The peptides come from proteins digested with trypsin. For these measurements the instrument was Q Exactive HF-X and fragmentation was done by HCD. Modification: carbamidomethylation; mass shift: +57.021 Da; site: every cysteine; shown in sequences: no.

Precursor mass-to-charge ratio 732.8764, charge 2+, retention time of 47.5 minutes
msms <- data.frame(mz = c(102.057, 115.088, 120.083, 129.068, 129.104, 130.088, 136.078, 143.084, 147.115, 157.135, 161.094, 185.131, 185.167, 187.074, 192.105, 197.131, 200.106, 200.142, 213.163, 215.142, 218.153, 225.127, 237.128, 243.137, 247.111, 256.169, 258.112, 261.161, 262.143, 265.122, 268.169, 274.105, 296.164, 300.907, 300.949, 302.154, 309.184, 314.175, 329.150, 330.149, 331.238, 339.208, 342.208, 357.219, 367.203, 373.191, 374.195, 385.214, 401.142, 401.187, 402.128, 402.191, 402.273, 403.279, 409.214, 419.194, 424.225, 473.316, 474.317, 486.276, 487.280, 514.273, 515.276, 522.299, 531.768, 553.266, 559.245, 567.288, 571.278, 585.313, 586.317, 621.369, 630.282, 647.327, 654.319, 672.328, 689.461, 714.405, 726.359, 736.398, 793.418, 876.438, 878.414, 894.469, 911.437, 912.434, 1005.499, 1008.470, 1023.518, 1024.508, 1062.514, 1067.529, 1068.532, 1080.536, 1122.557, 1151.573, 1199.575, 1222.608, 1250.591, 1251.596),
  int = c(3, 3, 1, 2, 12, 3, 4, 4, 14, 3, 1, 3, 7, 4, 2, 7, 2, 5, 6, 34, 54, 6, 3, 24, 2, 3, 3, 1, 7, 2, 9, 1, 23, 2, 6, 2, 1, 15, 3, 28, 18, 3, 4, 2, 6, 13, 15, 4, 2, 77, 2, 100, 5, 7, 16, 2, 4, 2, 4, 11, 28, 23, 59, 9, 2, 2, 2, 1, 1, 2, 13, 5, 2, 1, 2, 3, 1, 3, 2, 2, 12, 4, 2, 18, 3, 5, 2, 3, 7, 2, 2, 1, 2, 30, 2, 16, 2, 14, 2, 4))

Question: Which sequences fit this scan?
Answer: ELAAGETGDVIFDK
Probability correct: 0.99
Next best: -

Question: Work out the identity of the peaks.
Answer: 215.142 a2+, 1080.536 y10+, 243.137 b2+, 296.164 b3-H2O+, 894.469 y8+, 409.214 y3+, 1151.573 y11+, 314.175 b3+, 1222.608 y12+, 147.115 y1+, 793.418 y7+, 129.104 y1-H2O+, 522.299 y4+, 1023.518 y9+, 262.143 y2+, 367.203 b4-H2O+, 225.127 b2-H2O+, 621.369 y5+, 424.225 b5-H2O+, 385.214 b4+, 130.088 y1-NH3+, 102.057 a1+, 329.150 internal AAGE, 258.112 internal AGE, 672.328 b7+, 256.169 internal LAA, 531.768 y10-H2O++, 200.106 internal AAG, 736.398 y6+, 553.266 b6-H2O+, 1005.499 y9-H2O+, 357.219 a4+, 654.319 b7-H2O+, 567.288 y11-H2O++, 120.083 F immonium, 571.278 b6+, 274.105 internal TGD

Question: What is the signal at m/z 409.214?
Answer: m/z 409.214 is due to y3+, that is, the last 3 residues (FDK), charge 1+.

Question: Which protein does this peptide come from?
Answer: Alanine--tRNA ligase (alaS, A0A1D2KAI1, Brochothrix thermosphacta), residues 487 to 500.

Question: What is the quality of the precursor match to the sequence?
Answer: Calculated m/z: 732.8645; error: +16.3 ppm.

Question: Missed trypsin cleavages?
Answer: None present.